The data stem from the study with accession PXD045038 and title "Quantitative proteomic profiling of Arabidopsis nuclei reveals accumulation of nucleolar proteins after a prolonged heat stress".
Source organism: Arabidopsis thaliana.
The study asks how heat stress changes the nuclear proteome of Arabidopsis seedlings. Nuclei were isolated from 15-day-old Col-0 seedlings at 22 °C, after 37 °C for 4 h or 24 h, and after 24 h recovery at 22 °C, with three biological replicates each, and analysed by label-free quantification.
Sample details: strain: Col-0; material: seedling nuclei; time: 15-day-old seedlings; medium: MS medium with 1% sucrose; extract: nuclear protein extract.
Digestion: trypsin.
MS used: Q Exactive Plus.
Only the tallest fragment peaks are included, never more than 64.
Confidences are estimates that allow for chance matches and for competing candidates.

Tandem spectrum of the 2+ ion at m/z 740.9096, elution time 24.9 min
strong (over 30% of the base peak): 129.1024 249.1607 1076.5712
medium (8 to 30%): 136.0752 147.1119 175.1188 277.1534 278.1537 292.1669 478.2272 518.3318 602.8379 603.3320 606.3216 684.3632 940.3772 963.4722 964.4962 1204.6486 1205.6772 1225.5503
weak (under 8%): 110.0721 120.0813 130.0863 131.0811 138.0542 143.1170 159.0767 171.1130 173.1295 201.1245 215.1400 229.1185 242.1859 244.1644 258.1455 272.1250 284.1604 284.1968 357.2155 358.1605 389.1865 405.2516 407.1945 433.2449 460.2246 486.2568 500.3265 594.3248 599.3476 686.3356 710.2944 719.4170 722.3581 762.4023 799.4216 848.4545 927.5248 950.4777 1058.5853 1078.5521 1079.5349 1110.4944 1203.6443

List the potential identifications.
IYKIDEIKAEMK
Estimated probability: 0.99
Could also be: none found

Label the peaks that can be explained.
* 129.1024 = y1-H2O+
* 130.0863 = y1-NH3+
* 136.0752 = Y immonium
* 147.1119 = y1+
* 201.1245 = internal-ID-CO
* 229.1185 = internal-ID
* 242.1859 = internal-KI
* 249.1607 = a2+
* 277.1534 = b2+
* 278.1537 = y2+
* 292.1669 = internal-YK
* 358.1605 = internal-IDE
* 389.1865 = y3-H2O+
* 405.2516 = b3+
* 407.1945 = y3+
* 460.2246 = y4-H2O+
* 478.2272 = y4+
* 486.2568 = internal-KIDE
* 500.3265 = b4-H2O+
* 518.3318 = b4+
* 594.3248 = y10-NH3++
* 602.8379 = y10++
* 606.3216 = y5+
* 684.3632 = y11++
* 719.4170 = y6+
* 762.4023 = b6+
* 848.4545 = y7+
* 963.4722 = y8+
* 1076.5712 = y9+
* 1203.6443 = b10+
* 1204.6486 = y10+

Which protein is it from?
23.6 kDa heat shock protein, mitochondrial (HSP23.6, Q96331), residues 174 to 185.

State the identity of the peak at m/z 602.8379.
The ion y10++ accounts for m/z 602.8379: the last 10 residues (KIDEIKAEMK), charge 2+.